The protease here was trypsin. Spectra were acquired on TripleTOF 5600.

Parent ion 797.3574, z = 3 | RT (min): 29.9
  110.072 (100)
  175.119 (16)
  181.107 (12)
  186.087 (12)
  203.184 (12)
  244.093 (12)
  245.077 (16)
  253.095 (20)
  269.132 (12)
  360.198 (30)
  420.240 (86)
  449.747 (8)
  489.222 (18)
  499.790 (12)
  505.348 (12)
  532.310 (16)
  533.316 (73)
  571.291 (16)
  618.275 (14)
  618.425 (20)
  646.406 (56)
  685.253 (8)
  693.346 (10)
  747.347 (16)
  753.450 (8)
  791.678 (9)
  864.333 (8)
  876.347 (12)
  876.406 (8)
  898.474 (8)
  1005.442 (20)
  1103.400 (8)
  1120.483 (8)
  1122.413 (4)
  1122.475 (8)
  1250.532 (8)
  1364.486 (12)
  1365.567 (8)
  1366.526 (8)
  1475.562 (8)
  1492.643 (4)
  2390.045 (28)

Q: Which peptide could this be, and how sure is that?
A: [iTRAQ8plex]-DLIHDQDEDEEEEEGQR, 99%

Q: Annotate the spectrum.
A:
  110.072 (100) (H immonium)
  175.119 (16) (y1)
  181.107 (12) (none)
  186.087 (12) (internal GQ)
  203.184 (12) (none)
  244.093 (12) (internal DQ)
  245.077 (16) (internal DE)
  253.095 (20) (none)
  269.132 (12) (none)
  360.198 (30) (y3)
  420.240 (86) (b1)
  449.747 (8) (b5²⁺)
  489.222 (18) (none)
  499.790 (12) (none)
  505.348 (12) (none)
  532.310 (16) (none)
  533.316 (73) (b2)
  571.291 (16) (b7²⁺)
  618.275 (14) (y5)
  618.425 (20) (none)
  646.406 (56) (b3)
  685.253 (8) (none)
  693.346 (10) (none)
  747.347 (16) (none)
  753.450 (8) (none)
  791.678 (9) (prec-NH3³⁺)
  864.333 (8) (none)
  876.347 (12) (none)
  876.406 (8) (none)
  898.474 (8) (none)
  1005.442 (20) (none)
  1103.400 (8) (y9-NH3)
  1120.483 (8) (none)
  1122.413 (4) (none)
  1122.475 (8) (none)
  1250.532 (8) (none)
  1364.486 (12) (y11)
  1365.567 (8) (none)
  1366.526 (8) (none)
  1475.562 (8) (none)
  1492.643 (4) (none)
  2390.045 (28) (prec)

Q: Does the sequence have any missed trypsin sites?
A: None were missed.

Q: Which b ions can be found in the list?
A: b1, b2, b3, b5 and b7.

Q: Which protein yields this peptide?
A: NSFL1 cofactor p47 (NSFL1C, Q9UNZ2), residues 77 to 93.